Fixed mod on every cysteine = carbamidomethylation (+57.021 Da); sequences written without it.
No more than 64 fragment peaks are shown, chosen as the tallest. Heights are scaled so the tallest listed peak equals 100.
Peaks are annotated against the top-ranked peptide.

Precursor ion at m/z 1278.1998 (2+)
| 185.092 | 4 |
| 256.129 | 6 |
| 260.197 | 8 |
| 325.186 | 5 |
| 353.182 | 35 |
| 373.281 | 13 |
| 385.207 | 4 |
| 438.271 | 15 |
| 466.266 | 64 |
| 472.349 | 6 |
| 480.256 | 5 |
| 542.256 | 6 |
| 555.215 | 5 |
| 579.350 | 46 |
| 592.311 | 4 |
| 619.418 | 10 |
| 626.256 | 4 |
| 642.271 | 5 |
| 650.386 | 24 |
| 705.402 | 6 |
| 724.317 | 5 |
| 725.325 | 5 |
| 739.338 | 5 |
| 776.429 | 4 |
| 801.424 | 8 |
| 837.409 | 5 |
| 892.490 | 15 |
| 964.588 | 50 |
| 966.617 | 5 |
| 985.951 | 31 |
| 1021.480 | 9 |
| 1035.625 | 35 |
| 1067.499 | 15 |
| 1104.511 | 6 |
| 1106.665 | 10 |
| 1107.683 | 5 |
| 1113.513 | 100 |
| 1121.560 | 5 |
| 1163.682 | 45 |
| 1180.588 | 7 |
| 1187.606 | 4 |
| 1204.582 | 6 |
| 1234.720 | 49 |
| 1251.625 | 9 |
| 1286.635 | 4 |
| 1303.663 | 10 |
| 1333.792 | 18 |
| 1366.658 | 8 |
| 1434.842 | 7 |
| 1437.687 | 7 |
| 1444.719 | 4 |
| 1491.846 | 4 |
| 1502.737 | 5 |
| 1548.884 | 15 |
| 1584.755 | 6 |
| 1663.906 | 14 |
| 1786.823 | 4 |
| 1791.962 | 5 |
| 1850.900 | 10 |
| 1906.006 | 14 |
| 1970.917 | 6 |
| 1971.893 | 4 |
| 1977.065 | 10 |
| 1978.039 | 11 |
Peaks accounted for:
y2 +LK	260.20
y3 +I	373.28
y4 +V	472.35
y5 +F	619.42
y8 +PTF	964.59
y9 +A	1035.63
y10 +A	1106.67
y11 +G	1163.68
y12 +A	1234.72
y13 +V	1333.79
y14 +T	1434.84
y15 +G	1491.85
y16 +G	1548.88
y17 +D	1663.91
y18 +Q	1791.96
y19 +N	1906.01
b3 +[-17.0265]-QQI	353.18
b4 +I	466.27
b5 +L	579.35
b6 +A	650.39
b8 +NQ	892.49
b11 +DGG	1121.56
b13-H2O	1303.66
a3	325.19
a4	438.27
internal PTFFV	592.31
internal PTFFVI	705.40
Putative IDs:
1. [-17.0265]-QQIILANQDGGTVAGAAPTFFVILK - 0.99
Molecular formula: C118H187N29O34; Source protein: MAX gene-associated protein (MGA, Q8IWI9); Location: 5-29; Measured neutral mass: 2554.385 Da

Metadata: The sample under study is from Homo sapiens. Proteins were digested with trypsin. Precursor fragmentation: HCD.